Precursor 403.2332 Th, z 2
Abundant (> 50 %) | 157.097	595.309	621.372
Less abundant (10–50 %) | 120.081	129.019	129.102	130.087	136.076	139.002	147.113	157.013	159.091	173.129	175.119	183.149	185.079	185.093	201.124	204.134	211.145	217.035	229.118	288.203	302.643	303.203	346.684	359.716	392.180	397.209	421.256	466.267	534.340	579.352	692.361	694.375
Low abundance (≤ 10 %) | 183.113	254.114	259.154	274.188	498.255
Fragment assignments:
y1+: 175.119
y2+: 274.188
y3+: 421.256
y4+: 534.340
y5+: 621.372
y6++: 359.716
b2+: 185.093
b3-H2O+: 254.114
a2+: 157.097
imm(F): 120.081
Match: SPSLFVR (prob. 0.99)
Mods: none
Share of listed intensity explained: 38%
Bonds covered: 6 of 6
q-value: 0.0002
From protein: Red chlorophyll catabolite reductase (LOC100843855, A0A2K2DFA1)
Location: 220-226
Protein's organism: Brachypodium distachyon
Order not fixed by the main ion series: none

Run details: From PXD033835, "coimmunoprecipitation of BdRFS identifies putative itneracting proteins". Derived from Brachypodium distachyon. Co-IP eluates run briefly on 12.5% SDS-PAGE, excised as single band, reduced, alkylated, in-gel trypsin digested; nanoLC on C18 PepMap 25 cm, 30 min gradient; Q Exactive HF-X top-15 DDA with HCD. Proteins were digested with trypsin. The peptide ions were fragmented by HCD.